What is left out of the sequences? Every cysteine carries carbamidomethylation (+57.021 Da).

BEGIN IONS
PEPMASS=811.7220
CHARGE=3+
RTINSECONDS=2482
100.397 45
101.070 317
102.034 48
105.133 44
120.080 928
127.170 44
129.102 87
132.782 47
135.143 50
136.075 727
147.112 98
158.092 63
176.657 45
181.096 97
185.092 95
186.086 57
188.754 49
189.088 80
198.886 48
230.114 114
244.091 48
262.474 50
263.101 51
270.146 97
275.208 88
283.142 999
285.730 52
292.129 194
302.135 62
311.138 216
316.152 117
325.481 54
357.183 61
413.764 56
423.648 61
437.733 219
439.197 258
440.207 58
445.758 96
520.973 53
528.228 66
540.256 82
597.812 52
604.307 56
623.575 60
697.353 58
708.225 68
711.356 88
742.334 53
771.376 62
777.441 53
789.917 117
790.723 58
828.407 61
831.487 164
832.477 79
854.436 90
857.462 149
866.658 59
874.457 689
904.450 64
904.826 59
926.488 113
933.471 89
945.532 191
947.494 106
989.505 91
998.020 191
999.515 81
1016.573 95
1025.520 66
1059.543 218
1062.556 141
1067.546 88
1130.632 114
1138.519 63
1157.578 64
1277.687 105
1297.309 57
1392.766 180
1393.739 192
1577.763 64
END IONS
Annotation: 101.07: imm. Q, 120.08: imm. F, 129.10: y(1)-H2O+, 136.08: imm. Y, 147.11: y(1)+, 275.21: y(2)+, 283.14: a(2)+, 302.14: int(SVD), 311.14: b(2)+, 316.15: int(SVE), 439.20: b(3)+, 1059.54: y(9)+
Top hit: FYQTSVESVDFAN[Deamidated]APEESRKK (prob. 55%); or FYQTSVESVDFANAPEESR[Deamidated]KK (prob. 30%)
Positional isomers that this scan does not fully resolve.
Species: Homo sapiens | Precursor neutral mass: 2432.144 Da

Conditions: Taxonomy: Homo sapiens. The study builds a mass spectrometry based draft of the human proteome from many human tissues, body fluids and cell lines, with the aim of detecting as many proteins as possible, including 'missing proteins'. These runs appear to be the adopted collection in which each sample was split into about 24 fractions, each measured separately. Digestion was done with trypsin. Fragmentation mode: HCD.